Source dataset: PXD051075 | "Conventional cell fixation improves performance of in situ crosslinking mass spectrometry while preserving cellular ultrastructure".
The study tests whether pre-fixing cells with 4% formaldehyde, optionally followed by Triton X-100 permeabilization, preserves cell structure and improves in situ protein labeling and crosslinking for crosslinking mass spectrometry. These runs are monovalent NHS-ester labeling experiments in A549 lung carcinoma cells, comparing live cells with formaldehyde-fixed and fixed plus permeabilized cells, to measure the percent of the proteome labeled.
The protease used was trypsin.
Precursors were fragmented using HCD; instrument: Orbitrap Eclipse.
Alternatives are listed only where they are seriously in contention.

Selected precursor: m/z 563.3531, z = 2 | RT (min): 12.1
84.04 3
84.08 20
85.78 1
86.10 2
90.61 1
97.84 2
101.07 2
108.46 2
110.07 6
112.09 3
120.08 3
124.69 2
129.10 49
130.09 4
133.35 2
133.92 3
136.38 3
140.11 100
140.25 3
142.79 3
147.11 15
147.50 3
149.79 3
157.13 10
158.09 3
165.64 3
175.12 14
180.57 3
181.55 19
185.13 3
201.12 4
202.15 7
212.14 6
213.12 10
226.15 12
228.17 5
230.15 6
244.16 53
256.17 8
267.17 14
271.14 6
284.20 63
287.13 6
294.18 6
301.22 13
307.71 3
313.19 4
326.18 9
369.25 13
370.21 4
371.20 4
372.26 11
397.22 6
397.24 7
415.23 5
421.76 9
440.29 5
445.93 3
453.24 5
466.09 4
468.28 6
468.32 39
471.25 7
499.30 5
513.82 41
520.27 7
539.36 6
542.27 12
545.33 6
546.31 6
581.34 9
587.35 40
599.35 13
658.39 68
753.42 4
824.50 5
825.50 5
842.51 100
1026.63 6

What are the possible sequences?
VK(+56.03)K(+56.03)AGGTKPK [probable]

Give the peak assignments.
147.11 y1; 244.16 y2; 372.26 y3; 587.35 y6; 294.18 y6 2+; 658.39 y7; 842.51 y8; 421.76 y8 2+; 1026.63 y9; 513.82 y9 2+; 284.20 b2; 468.32 b3; 539.36 b4; 129.10 y1-H2O; 130.09 y1-NH3; 226.15 y2-H2O; 824.50 y8-H2O; 267.17 b2-NH3; 202.15 internal TK-CO; 212.14 internal TK-H2O; 228.17 internal K(+56.03)A-CO; 230.15 internal TK; 256.17 internal K(+56.03)A; 287.13 internal AGGT; 313.19 internal K(+56.03)AG; 369.25 internal K(+56.03)K(+56.03); 370.21 internal K(+56.03)AGG; 440.29 internal K(+56.03)K(+56.03)A; 84.08 imm. K-NH3

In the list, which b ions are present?
b2, b3 and b4.

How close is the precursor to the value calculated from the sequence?
Calculated m/z 563.3531 implies an error of -0.1 ppm.